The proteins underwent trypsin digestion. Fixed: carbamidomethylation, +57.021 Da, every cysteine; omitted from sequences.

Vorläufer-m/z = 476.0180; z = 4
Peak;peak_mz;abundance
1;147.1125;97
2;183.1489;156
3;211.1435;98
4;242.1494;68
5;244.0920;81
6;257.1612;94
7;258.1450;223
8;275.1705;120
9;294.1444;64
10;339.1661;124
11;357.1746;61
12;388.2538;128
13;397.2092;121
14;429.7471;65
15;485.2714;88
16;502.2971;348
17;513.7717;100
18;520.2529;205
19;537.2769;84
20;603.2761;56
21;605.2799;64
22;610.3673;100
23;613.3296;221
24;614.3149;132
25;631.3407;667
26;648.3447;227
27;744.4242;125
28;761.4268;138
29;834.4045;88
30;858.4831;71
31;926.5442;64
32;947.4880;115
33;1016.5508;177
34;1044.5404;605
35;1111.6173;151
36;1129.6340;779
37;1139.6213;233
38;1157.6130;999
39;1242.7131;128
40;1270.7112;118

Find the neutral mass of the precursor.
Multiplying (m/z − 1.00728) by 4 gives a neutral mass of 1900.043 Da.

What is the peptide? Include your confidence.
YRAEKPLGELIENLQK
Posterior probability: 0.99

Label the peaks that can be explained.
147.1125 y1
183.1489 int. PL-CO
211.1435 int. PL
242.1494 int. LQ
244.0920 int. EN
257.1612 y2-H2O
258.1450 y2-NH3
275.1705 y2
339.1661 int. IEN-H2O
357.1746 int. IEN
388.2538 y3
397.2092 int. PLGE
429.7471 b7^2
485.2714 y4-NH3
502.2971 y4
513.7717 b9-H2O^2
520.2529 b4
613.3296 y5-H2O
614.3149 y5-NH3
631.3407 y5
648.3447 b5
744.4242 y6
858.4831 b7
1016.5508 a9
1044.5404 b9
1139.6213 b10-H2O
1242.7131 a11
1270.7112 b11

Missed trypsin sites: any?
Number missed: 1, directly after R2.